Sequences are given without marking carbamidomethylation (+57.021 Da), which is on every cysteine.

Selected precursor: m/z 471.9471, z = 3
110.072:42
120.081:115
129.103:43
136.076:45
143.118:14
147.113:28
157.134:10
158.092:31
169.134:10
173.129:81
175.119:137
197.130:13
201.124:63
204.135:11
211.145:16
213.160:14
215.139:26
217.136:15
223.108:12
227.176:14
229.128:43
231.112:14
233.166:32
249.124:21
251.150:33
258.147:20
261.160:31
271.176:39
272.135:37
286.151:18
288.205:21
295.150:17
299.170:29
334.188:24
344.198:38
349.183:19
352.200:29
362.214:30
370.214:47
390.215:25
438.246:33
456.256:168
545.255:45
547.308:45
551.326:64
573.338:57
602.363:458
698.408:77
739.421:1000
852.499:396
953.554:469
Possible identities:
  LSLFTLHQLSVR (confidence 0.99)
Theoretical neutral mass: 1412.8140 Da | Backbone bonds with an ion: 6 of 11 | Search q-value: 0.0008 | Residues whose order the peaks leave open: L1-S2, L3-F4, Q8-V11
What each peak is:
Imm-H	110.072
Imm-F	120.081
y1-NH3	158.092
a2	173.129
y1	175.119
internal TL-H2O	197.130
b2	201.124
internal TL	215.139
internal FT-H2O	231.112
internal LF-CO	233.166
internal FT	249.124
internal LH	251.150
internal LF	261.160
internal TLH-H2O	334.188
internal TLH	352.200
y6^2	370.214
y5	602.363
y6	739.421
y7	852.499
y8	953.554

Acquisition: Species in the dataset: Homo sapiens and Toxoplasma gondii RH. Sample conditions: strain: RH AP2XII-1 mAID / AP2XI-2 mAID; material: infected human foreskin fibroblast cells; genotype: AP2XII-1 and AP2XI-2 conditional double knockdown (auxin-inducible degron); treatment: indole-3-acetic acid (AP2 depletion); time: 48 h; medium: DMEM with 10% fetal bovine serum. The digestion used trypsin. Tandem mass spectra were obtained on Q Exactive HF.